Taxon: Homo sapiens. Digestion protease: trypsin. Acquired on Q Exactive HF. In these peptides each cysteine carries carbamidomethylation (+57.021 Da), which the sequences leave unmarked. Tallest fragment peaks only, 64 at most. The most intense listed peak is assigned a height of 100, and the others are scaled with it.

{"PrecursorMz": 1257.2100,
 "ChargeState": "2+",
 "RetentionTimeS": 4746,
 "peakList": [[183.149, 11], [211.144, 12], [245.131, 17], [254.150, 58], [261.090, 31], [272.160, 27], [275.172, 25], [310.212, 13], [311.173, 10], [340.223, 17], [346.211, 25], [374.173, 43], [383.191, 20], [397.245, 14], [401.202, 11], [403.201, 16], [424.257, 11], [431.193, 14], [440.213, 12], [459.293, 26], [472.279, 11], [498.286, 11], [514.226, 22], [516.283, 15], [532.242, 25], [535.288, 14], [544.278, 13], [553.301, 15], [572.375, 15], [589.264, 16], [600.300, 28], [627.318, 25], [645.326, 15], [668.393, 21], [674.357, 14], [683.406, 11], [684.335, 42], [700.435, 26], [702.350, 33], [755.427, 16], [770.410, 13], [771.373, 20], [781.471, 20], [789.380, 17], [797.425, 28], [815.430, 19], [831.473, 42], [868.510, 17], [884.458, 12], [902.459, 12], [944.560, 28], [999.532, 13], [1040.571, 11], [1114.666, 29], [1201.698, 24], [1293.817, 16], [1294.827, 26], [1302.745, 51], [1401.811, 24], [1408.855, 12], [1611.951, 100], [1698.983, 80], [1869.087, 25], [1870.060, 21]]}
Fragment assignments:
275.172 y3
346.211 y4
459.293 y5
572.375 y6
700.435 y7
831.473 y8
944.560 y9
1114.666 y11
1201.698 y12
1302.745 y13
1401.811 y14
1611.951 y16
1698.983 y17
1869.087 y19
272.160 b3
403.201 b4
532.242 b5
645.326 b6
702.350 b7
815.430 b8
902.459 b9
683.406 y7-NH3
254.150 b3-H2O
627.318 b6-H2O
684.335 b7-H2O
797.425 b8-H2O
884.458 b9-H2O
674.357 a7
183.149 PI-CO internal
211.144 PI internal
245.131 LM internal
261.090 ME internal
310.212 PIV internal
374.173 LME internal
397.245 SPIV internal
431.193 MELG internal
Best match: GTLMELGISPIVTSGLIMQLLAGAK
Confidence: very strong, 99%
Modifications: none | Share of listed intensity explained: 69% | Backbone bonds with an ion: 18 of 24